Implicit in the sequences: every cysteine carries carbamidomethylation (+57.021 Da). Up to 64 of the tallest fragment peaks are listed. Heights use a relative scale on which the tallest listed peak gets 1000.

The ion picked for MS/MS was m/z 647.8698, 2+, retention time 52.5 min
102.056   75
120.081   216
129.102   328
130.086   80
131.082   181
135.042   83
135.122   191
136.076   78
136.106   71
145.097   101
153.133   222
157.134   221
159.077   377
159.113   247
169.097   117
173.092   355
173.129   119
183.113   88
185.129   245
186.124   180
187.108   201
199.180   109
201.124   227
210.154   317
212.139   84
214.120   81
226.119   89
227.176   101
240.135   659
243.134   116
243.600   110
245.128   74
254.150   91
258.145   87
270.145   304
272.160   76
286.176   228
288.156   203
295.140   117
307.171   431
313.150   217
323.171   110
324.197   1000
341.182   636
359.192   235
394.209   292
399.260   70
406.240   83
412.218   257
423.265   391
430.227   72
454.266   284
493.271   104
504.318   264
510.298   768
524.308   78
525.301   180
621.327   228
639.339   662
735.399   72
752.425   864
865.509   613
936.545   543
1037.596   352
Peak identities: 102.06 (immonium E), 131.08 (a2), 135.12 (y1-H2O), 136.11 (y1-NH3), 145.10 (TA-CO internal), 153.13 (y1), 157.13 (AL-CO internal), 159.08 (b2), 159.11 (SV-CO internal), 169.10 (SV-H2O internal), 173.09 (TA internal), 173.13 (VT-CO internal), 183.11 (VT-H2O internal), 185.13 (AL internal), 186.12 (VN-CO internal), 187.11 (SV internal), 199.18 (LI-CO internal), 201.12 (VT internal), 210.15 (y2), 214.12 (VN internal), 227.18 (LI internal), 240.14 (b3-H2O), 243.13 (IE internal), 254.15 (VTA-H2O internal), 258.15 (b3), 270.15 (SVT-H2O internal), 272.16 (VTA internal), 286.18 (TAL internal), 288.16 (SVT internal), 307.17 (y3-NH3), 324.20 (y3), 341.18 (b4-H2O), 359.19 (b4), 399.26 (TALI internal), 406.24 (y4-NH3), 412.22 (b5-H2O), 423.27 (y4), 430.23 (b5), 493.27 (y5-NH3), 510.30 (y5), 525.30 (b6-H2O), 621.33 (y6-H2O), 639.34 (y6), 735.40 (y7-NH3), 752.43 (y7), 865.51 (y8), 936.55 (y9), 1037.60 (y10)
Best hit: ASVTALIESVNGK(+6) (near certain)
Modifications: a heavy SILAC label on K13 | Calculated mass: 1293.7236 Da | Precursor error: +1.1 ppm | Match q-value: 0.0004 | Protein's organism: Mus musculus | Precursor neutral mass: 1293.725 Da | Order taken from the database: A1-S2

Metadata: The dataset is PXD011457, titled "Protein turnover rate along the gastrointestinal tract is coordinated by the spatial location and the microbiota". organism=Mus musculus. Experimental condition: treatment: germ-free. For digestion, trypsin was used. Fragmentation | HCD.